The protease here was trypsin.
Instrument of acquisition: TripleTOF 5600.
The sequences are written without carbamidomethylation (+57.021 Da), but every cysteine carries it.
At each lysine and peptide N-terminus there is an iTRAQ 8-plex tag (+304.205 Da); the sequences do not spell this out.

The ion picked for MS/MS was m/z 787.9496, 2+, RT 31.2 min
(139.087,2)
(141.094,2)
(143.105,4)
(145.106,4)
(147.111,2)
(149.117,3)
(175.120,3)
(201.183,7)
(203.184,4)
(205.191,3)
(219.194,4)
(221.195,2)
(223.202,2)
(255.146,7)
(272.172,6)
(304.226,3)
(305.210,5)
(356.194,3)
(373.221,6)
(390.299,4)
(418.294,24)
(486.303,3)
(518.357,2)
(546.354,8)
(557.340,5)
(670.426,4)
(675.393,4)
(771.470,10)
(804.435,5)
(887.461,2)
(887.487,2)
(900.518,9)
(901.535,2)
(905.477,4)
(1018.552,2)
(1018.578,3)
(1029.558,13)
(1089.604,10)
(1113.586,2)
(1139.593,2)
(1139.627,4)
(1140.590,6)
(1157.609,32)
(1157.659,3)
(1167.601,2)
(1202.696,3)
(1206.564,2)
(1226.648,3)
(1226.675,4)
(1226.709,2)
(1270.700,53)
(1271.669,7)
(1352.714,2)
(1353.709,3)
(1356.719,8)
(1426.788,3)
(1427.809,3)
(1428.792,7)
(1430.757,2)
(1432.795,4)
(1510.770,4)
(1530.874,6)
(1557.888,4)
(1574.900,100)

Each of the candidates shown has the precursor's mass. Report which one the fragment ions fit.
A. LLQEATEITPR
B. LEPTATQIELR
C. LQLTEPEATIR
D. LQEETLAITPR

Choose D, LQEETLAITPR.

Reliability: 99%
Matched peaks: y1 175.120, y2 272.172, y3 373.221, y4 486.303, y5 557.340, y6 670.426, y7 771.470, y8 900.518, y9 1029.558, y10 1157.609, b1 418.294, b2 546.354, b3 675.393, b4 804.435, b5 905.477, b6 1018.578, b7 1089.604, b8 1202.696, y2-NH3 255.146, y3-NH3 356.194, y10-H2O 1139.593, y10-NH3 1140.590, b5-H2O 887.487, a1 390.299, a2 518.357, prec 1574.900, intact tag 305.210